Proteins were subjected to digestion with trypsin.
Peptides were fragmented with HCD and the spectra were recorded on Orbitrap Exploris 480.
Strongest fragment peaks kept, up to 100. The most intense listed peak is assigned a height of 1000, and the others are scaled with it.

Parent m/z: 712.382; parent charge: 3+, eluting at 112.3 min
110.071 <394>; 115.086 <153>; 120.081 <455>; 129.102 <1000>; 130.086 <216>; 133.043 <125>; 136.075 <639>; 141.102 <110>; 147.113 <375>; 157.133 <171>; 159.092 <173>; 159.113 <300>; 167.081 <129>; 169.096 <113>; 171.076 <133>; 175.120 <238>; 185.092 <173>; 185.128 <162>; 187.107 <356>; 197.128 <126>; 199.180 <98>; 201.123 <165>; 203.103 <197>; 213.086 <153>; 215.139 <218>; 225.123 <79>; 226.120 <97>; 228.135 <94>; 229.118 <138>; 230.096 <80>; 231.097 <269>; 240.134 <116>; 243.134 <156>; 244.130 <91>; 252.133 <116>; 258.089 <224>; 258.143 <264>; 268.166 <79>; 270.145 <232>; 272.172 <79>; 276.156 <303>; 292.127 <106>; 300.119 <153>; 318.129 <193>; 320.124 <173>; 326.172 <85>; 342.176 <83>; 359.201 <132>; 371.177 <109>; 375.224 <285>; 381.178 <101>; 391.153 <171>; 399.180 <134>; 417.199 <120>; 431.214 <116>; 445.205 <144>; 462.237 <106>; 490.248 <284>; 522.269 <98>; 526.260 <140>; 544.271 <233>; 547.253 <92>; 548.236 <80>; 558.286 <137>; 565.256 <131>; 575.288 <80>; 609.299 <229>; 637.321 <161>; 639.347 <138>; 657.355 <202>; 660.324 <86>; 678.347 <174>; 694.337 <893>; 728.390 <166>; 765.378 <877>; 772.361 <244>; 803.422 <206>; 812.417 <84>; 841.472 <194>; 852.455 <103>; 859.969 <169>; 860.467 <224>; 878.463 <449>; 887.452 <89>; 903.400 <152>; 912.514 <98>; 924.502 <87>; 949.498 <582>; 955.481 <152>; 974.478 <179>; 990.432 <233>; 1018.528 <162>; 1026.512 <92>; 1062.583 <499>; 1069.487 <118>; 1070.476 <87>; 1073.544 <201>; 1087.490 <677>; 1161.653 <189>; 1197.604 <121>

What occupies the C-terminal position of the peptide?
That is lysine (K).

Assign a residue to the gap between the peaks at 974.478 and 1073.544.
The residue mass of valine (V) is 99.068, which matches the gap of 99.066.

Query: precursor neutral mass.
2134.124 Da. Working: subtract the proton mass 1.00728 from the m/z, then multiply by 3.

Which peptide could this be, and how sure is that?
VSTELGSGDKVLALAGFDVEK, 0.99

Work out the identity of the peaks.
{"129.10": "y1-H2O", "694.34": "y6", "765.38": "y7", "949.50": "y9", "1062.58": "y10", "120.08": "imm F", "878.46": "y8", "147.11": "y1", "187.11": "b2", "276.16": "y2", "159.11": "a2", "375.22": "y3", "490.25": "y4", "231.10": "internal-TE", "258.14": "y2-H2O", "270.15": "b3-H2O", "860.47": "y17++ 13C", "215.14": "internal-EL-CO", "130.09": "y1-NH3", "803.42": "y16++", "1073.54": "b11", "203.10": "internal-TE-CO", "318.13": "internal-STE", "1161.65": "y11", "974.48": "b10", "320.12": "internal-GFD", "157.13": "internal-LA-CO", "859.97": "y17++", "201.12": "internal-VE-CO", "185.13": "internal-LA", "1018.53": "y20++", "637.32": "y5", "243.13": "internal-EL", "213.09": "internal-TE-H2O", "300.12": "internal-STE-H2O", "229.12": "internal-VE", "417.20": "b4", "431.21": "y8-NH3++", "169.10": "b2-H2O", "244.13": "internal-DK", "924.50": "y18++", "225.12": "internal-EL-H2O"}

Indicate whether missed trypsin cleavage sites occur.
Number missed: 1, directly after K10.

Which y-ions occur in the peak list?
y1, y2, y3, y4, y5, y6, y7, y8, y9, y10, y11, y16, y17, y18 and y20.

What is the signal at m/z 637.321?
m/z: 637.321 | Ion: y5 | Description: the last 5 residues (FDVEK), charge 1+